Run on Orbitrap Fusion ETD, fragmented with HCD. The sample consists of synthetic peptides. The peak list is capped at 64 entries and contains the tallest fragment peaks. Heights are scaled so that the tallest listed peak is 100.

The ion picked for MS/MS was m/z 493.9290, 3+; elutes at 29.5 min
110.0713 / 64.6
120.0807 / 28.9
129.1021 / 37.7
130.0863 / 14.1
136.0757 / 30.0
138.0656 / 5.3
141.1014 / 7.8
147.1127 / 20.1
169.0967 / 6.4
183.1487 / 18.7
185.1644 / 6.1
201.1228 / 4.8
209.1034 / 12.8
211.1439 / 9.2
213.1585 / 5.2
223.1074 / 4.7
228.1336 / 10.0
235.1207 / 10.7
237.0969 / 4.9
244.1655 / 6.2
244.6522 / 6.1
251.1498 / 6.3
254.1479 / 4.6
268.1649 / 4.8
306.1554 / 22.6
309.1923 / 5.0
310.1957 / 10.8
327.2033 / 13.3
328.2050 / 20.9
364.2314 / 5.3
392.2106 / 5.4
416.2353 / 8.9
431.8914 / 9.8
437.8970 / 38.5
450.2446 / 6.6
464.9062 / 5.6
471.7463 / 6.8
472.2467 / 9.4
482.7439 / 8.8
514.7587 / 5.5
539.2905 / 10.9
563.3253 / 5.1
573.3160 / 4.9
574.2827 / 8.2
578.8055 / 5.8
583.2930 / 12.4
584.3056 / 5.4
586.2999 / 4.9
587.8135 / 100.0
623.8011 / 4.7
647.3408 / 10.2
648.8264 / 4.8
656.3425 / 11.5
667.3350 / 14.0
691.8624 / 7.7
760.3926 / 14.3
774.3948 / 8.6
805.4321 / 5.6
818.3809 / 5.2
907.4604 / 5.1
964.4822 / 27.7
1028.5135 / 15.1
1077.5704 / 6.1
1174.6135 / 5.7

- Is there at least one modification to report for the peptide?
  No.

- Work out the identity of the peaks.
  y1 = 147.11; y7 = 760.39; y8 = 907.46; y9 = 964.48; y9^2+ = 482.74; y10 = 1077.57; y10^2+ = 539.29; y11 = 1174.61; y11^2+ = 587.81; y11^3+ = 392.21; y12^2+ = 656.34; y12^3+ = 437.90; y13^2+ = 691.86; b2 = 169.10; b3 = 306.16; b6 = 573.32; b13^2+ = 667.34; y1-H2O = 129.10; y1-NH3 = 130.09; y11-H2O^2+ = 578.81; y12-H2O^2+ = 647.34; a2 = 141.10; int(PL-CO) = 183.15; int(AH) = 209.10; int(PL) = 211.14; int(HP) = 235.12; int(PLG) = 268.16; imm H = 110.07; imm F = 120.08

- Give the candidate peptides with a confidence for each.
  PAHPLGFGSRTPDK (prob. 0.99)